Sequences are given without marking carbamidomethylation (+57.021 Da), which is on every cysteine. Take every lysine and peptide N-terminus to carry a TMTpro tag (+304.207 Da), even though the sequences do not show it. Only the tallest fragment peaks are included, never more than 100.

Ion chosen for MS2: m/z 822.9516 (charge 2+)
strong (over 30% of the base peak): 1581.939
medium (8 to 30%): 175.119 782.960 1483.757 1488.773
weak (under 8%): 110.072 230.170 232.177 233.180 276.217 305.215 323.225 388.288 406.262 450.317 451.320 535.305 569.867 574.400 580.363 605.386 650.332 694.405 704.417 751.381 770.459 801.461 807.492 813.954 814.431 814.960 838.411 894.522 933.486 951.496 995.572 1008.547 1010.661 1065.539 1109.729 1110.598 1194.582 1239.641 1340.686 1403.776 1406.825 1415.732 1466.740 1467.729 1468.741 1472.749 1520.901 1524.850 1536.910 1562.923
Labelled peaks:
451.320  y1 +K
580.363  y2 +E
694.405  y3 +N
807.492  y4 +L
894.522  y5 +S
995.572  y6 +T
1110.598  y7 +D
1239.641  y8 +E
406.262  b1 +T
535.305  b2 +E
650.332  b3 +D
751.381  b4 +T
838.411  b5 +S
951.496  b6 +L
1065.539  b7 +N
1194.582  b8 +E
933.486  b6-H2O
814.431  p-NH3++
305.215  tag ion
Suggested sequence: TEDTSLNEK
Match probability: 0.99
Close rivals: none
Theoretical neutral mass: 1643.8863 Da; Mass error: +1.4 ppm; Intensity explained: 19%; Cleavages seen: 8 of 8; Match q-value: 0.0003; Protein: F-actin-monooxygenase MICAL3 isoform X1 (LOC103064154, A0A9F2WFA3); Position in protein: 393-401

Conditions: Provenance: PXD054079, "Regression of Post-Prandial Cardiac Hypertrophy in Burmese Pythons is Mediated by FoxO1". Sample origin: Python bivittatus. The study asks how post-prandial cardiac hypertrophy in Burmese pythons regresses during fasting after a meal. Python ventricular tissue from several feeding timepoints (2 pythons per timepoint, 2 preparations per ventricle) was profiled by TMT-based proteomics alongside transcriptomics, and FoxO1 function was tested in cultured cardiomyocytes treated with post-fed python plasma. Experimental condition: material: heart ventricle tissue; mixed: pooled feeding timepoints (TMT multiplex). Proteins were proteolysed with trypsin. MS used: Q Exactive HF-X. Processing: isotope clusters collapsed and converted to charge 1; other peaks left as measured.